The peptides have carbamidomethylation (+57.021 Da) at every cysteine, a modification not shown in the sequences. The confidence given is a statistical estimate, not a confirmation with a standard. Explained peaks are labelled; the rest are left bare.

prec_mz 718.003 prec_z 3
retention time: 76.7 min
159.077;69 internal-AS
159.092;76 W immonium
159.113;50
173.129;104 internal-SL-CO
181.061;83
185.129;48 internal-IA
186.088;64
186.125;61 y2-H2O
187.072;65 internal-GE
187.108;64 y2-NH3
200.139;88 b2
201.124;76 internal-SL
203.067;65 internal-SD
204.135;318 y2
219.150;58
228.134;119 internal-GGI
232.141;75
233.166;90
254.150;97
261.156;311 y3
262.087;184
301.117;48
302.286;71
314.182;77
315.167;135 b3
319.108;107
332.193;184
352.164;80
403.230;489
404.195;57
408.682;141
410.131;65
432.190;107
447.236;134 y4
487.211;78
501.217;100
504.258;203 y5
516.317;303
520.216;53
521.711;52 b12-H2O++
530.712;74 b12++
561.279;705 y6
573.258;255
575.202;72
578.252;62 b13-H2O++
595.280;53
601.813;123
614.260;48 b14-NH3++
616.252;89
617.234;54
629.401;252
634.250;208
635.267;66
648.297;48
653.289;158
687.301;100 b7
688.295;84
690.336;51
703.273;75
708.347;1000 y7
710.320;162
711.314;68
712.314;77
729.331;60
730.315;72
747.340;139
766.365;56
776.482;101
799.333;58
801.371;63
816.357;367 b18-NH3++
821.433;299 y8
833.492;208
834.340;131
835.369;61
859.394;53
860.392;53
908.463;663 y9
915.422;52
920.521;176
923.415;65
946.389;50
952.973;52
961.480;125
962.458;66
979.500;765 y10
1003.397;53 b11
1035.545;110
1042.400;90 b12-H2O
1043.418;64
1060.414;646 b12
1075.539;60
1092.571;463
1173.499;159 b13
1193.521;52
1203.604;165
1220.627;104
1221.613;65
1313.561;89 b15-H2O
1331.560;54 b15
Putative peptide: AKN(deam)GEGESDGGGIASLFGGWGGK
Confidence: 90%
Modified residues: deamidation on N3
Elemental formula: C92H138N26O34
Matched intensity: 50%
Cleavages seen: 14 of 22
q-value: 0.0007
Species: Ectocarpus siliculosus
Neutral mass: 2150.987 Da
Residues whose order the peaks leave open: A1-K2, G4-E7, S8-G11, G22-K23

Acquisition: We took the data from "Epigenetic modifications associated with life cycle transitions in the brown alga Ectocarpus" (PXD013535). The sample originates from Ectocarpus siliculosus. Sample conditions: strain: Ec32; material: histones from isolated nuclei; extract: acid-extracted histones, SDS-PAGE gel band, protease digest. The proteins were cleaved with trypsin. Recorded with HCD fragmentation (instrument: Q Exactive HF-X).